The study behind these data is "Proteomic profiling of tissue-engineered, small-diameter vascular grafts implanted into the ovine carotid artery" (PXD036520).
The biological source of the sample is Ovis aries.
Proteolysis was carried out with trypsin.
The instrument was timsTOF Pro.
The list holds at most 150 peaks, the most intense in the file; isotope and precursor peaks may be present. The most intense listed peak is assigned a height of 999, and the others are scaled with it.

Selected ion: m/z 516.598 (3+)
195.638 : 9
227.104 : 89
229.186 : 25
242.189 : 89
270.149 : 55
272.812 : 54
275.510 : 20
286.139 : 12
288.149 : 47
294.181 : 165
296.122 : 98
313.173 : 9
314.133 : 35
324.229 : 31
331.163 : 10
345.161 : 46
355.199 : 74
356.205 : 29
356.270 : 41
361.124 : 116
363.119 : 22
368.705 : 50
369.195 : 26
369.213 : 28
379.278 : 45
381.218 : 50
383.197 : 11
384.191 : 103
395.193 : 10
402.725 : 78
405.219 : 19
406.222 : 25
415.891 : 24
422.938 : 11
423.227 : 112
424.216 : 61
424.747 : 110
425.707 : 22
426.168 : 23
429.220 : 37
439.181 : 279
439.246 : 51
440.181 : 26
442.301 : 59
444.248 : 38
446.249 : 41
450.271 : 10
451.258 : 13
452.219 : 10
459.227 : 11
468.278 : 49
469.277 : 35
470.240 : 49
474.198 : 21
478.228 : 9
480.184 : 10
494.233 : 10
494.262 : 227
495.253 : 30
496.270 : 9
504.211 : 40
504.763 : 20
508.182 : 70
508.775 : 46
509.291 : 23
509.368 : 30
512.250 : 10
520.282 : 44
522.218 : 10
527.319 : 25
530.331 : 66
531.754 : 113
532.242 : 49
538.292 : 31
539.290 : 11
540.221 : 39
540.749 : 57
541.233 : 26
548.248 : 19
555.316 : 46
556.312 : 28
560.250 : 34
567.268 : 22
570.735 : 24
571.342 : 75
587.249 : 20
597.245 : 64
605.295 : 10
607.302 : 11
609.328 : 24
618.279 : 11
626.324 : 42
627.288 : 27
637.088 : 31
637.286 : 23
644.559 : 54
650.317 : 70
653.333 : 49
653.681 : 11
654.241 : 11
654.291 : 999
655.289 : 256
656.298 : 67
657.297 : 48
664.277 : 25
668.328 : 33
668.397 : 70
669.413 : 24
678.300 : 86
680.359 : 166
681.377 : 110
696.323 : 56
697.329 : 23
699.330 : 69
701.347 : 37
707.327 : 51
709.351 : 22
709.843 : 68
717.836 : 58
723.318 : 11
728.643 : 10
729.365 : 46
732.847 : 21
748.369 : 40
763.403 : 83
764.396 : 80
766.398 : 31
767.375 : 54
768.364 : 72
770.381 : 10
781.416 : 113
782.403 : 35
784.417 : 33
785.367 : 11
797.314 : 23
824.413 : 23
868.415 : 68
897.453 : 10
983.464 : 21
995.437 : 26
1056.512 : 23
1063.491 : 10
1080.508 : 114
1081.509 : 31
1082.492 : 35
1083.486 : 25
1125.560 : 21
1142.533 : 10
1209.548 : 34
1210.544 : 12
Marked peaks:
227.104: PE internal
242.189: b2
294.181: y2
296.122: PDT-H2O internal
314.133: PDT internal
345.161: LC[+57.0215]A internal
355.199: KPE internal
356.205: KPE internal M+1
384.191: y6++
405.219: y3-H2O
423.227: y3
425.707: y7-H2O++
439.181: PEPD internal
440.181: PEPD internal M+1
450.271: b4-H2O
451.258: b4-NH3
468.278: b4
474.198: LC[+57.0215]AE internal
494.262: y4
531.754: y9-H2O++
532.242: y9-NH3++
540.749: y9++
587.249: PDTLC[+57.0215] internal
654.291: y5
655.289: y5 M+1
656.298: y5 M+2
657.297: y5 M+3
680.359: b6
701.347: b12++
709.351: y12-NH3++
717.836: y12++
763.403: b7-H2O
764.396: b7-NH3
767.375: y6
781.416: b7
868.415: y7
983.464: y8
1063.491: y9-NH3
1080.508: y9
1081.509: y9 M+1
1125.560: b10
1209.548: y10
1210.544: y10 M+1
Putative peptide: LKPEPDTLC[+57.0215]AEFK - very strong
Chemical formula: C69H110N16O22S
Monoisotopic mass: 1546.7701 Da
Share of listed intensity explained: 52%
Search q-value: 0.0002
Measured neutral mass: 1546.772 Da